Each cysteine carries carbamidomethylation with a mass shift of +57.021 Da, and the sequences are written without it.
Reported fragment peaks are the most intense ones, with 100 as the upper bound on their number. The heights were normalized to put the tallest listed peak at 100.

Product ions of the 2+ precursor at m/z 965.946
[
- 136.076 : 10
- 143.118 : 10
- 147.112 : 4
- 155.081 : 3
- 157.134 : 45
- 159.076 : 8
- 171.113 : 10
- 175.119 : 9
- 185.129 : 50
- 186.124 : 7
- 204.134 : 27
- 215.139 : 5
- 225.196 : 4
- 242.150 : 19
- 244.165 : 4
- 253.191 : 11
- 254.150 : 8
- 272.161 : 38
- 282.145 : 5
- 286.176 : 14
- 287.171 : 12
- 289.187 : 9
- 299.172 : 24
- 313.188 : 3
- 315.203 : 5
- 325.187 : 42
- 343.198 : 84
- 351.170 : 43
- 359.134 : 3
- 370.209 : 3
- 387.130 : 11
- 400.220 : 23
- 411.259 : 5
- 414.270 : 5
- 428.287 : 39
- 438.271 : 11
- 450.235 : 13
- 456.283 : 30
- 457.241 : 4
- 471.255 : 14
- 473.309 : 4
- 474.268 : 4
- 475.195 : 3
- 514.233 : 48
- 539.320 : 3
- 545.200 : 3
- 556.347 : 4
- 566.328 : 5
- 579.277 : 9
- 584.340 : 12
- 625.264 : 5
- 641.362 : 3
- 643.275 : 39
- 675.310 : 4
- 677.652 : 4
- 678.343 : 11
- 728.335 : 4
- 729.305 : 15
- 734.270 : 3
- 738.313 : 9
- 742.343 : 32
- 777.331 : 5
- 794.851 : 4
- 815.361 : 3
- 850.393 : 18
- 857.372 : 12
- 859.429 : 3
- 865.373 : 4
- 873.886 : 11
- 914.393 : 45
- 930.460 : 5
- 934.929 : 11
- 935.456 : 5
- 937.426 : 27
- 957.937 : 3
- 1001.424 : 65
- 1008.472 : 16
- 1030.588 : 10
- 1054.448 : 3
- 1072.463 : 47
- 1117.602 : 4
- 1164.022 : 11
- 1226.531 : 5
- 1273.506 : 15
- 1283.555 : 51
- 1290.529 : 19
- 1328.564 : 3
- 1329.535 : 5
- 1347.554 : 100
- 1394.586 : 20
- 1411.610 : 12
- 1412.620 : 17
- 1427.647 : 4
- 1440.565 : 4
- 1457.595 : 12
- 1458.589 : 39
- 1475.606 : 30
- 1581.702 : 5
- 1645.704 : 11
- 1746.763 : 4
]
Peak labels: y_1 +K (147.112), y_2 +G (204.134), y_3 +M[Oxidation] (351.170), y_4 +Y (514.233), y_5 +E (643.275), y_6 +V (742.343), y_7 +D (857.372), y_8 +G (914.393), y_9 +S (1001.424), y_10 +A (1072.463), y_11 +W[Dioxidation] (1290.529), y_12 +G (1347.554), y_13 +Q (1475.606), y_13 2+ (738.313), y_14 2+ +L (794.851), y_15 +G (1645.704), y_16 +T (1746.763), y_16 2+ (873.886), b_2 +AI (185.129), b_3 +T (286.176), b_4 +G (343.198), b_5 +L (456.283), b_6 +Q (584.340), b_7 +G (641.362), b_8 +W[Dioxidation] (859.429), b_9 +A (930.460), y_2-H2O (186.124), y_3-CH4SO (287.171), y_4-CH4SO (450.235), y_5-CH4SO (579.277), y_5-H2O (625.264), y_6-CH4SO (678.343), y_8-CH4SO (850.393), y_9-CH4SO (937.426), y_10-H2O (1054.448), y_11-CH4SO (1226.531), y_11-NH3 (1273.506), y_12-CH4SO (1283.555), y_12-H2O (1329.535), y_13-CH4SO (1411.610), y_13-H2O (1457.595), y_13-NH3 (1458.589), y_13-H2O 2+ (729.305), y_16-NH3 2+ (865.373), b_4-H2O (325.187), b_5-H2O (438.271), b_6-H2O (566.328), a_2 (157.134), a_4 (315.203), a_5 (428.287), a_6 (556.347), int. GL-CO (143.118), int. TG (159.076), int. GL (171.113), int. IT (215.139), int. LQ (242.150), int. ITG-H2O (254.150), int. ITG (272.161), int. GLQ (299.172), int. TGLQ (400.220), int. QGW[Dioxidation]A (475.195), Y immonium (136.076), y_13-CH4SO 13C (1412.620)
Possible peptides:
* AITGLQGW[Dioxidation]ASGDVEYM[Oxidation]GK, good
Mods: dioxidation on W8 and oxidation on M16; Organism: Cupriavidus necator; Precursor neutral mass: 1929.877 Da; Residues the ladder does not order: A1-I2

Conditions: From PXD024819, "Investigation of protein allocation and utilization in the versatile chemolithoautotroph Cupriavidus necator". The sample was taken from Cupriavidus necator H16. Conditions of this sample: strain: H16 (DSM 428); genome: GCA_000009285.2; material: whole cells; setting: chemostat steady state; medium: minimal medium, ammonium limitation (fructose carbon source); dilution rate: 0.25 per hour. The digest was prepared with trypsin. Acquisition details: instrument Q Exactive HF, fragmentation HCD.